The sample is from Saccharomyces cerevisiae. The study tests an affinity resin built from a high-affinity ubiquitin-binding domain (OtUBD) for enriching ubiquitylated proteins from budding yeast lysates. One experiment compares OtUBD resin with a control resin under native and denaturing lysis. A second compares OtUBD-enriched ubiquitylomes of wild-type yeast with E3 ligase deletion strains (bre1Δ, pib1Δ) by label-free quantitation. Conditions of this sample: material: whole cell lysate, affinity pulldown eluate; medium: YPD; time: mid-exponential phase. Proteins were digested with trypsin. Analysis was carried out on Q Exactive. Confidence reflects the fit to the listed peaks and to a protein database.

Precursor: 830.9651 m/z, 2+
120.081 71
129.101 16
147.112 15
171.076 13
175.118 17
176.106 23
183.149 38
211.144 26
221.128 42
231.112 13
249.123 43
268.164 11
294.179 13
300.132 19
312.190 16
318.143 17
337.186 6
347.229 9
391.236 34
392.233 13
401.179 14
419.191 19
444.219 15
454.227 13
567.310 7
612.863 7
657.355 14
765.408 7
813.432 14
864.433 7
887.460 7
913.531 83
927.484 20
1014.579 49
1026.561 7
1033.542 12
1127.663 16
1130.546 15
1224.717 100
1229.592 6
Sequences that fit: {"FTSTPITPNEILSLK": "99%"}
PTMs: none | Formula: C76H125N17O24 | Explained intensity: 69% | Backbone bonds with an ion: 7 of 14 | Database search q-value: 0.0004 | Taxon: Saccharomyces cerevisiae
Peak assignments: 147.112 = y1 +K; 347.229 = y3 +SL; 913.531 = y8; 1014.579 = y9 +T; 1127.663 = y10 +I; 1224.717 = y11 +P; 612.863 = y11^2; 249.123 = b2 +FT; 129.101 = y1-H2O; 231.112 = b2-H2O; 318.143 = b3-H2O; 419.191 = b4-H2O; 221.128 = a2; 183.149 = int(PI-CO); 211.144 = int(PI); 294.179 = int(TPI-H2O); 312.190 = int(TPI); 454.227 = int(PNEI); 567.310 = int(PNEIL); 120.081 = imm. F